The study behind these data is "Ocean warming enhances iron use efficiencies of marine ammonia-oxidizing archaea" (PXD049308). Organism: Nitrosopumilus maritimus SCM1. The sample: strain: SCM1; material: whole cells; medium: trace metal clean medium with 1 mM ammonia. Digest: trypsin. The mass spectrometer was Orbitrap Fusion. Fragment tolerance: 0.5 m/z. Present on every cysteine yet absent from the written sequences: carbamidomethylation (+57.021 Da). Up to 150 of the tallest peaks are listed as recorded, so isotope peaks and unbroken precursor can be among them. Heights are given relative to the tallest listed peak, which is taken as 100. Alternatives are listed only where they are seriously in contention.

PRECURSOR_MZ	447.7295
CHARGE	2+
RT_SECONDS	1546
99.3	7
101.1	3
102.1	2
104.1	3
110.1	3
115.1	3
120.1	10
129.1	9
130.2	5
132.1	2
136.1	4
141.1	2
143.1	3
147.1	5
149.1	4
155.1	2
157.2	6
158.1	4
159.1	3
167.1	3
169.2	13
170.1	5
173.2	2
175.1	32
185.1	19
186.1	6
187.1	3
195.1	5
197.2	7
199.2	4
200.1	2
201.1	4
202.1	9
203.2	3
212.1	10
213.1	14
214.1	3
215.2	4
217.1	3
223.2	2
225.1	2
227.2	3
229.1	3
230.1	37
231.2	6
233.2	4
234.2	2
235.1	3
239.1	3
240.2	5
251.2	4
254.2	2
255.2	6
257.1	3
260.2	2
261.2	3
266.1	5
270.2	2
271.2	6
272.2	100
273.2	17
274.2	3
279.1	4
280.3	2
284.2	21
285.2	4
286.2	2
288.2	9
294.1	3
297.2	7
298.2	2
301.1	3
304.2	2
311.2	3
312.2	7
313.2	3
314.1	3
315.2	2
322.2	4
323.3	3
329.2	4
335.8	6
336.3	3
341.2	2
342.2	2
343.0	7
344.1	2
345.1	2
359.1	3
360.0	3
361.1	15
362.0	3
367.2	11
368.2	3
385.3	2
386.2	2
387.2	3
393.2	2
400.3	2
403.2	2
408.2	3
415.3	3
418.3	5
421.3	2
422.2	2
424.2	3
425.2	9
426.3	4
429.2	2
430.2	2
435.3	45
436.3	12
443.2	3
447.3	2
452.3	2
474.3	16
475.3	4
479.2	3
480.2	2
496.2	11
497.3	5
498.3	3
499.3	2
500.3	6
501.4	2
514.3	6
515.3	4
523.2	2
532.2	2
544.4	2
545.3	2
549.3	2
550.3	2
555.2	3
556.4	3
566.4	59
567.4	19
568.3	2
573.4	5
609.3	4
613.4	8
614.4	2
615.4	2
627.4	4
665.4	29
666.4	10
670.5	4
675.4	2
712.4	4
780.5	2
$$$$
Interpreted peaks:
| m/z | ion |
|---|---|
| 175.1 | y1 +R |
| 288.2 | y2 +L |
| 435.3 | y3 +F |
| 566.4 | y4 +M |
| 665.4 | y5 +V |
| 230.1 | b2 +DN |
| 329.2 | b3 +V |
| 212.1 | b2-18 |
| 213.1 | b2-17 |
| 312.2 | b3-17 |
| 443.2 | b4-17 |
| 202.1 | a2 |
| 301.1 | a3 |
| 104.1 | immonium M |
| 120.1 | immonium F |
| 436.3 | y3 isotope |
| 567.4 | y4 isotope |
| 666.4 | y5 isotope |
Candidate: DNVMFLR (confidence 0.99)
Formula: C39H63N11O11S; Monoisotopic mass: 893.4429 Da; Precursor mass error: +1.7 ppm; Explained intensity: 33%; Backbone bonds with an ion: 5 of 6; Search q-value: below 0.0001; Protein match: Thaumarchaeosortase (Nmar_0641, A9A3A8); Species: Nitrosopumilus maritimus; Precursor neutral mass: 893.444 Da